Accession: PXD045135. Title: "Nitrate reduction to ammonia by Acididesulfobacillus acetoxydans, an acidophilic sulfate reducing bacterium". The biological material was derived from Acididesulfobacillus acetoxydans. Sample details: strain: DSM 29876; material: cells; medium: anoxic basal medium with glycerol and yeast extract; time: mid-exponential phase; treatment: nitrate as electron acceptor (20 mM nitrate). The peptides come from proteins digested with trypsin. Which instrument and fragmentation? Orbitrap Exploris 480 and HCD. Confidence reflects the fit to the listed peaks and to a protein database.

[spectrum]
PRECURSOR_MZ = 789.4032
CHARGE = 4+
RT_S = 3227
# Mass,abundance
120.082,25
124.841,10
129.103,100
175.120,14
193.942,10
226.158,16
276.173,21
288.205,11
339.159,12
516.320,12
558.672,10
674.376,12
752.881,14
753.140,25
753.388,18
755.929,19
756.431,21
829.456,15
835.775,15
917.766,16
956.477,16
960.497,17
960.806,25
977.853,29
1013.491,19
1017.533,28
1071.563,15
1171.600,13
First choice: FKEDMYAQFAEHFPGILIDEEKEVLR, fairly confident
Molecular formula: C145H216N34O43S
Precursor mass error: +11.3 ppm
Matched intensity: 35%
Protein match: Uroporphyrinogen decarboxylase (URO-D) (DEACI_2562, A0A8S0X5Z3)
Organism: Acididesulfobacillus acetoxydans
Identified fragments:
175.120	y1
288.205	y2
516.320	y4
1017.533	y8
755.929	y13^2
829.456	y14^2
1071.563	y18^2
276.173	b2
956.477	b24^3
756.431	y6-NH3
120.082	imm. F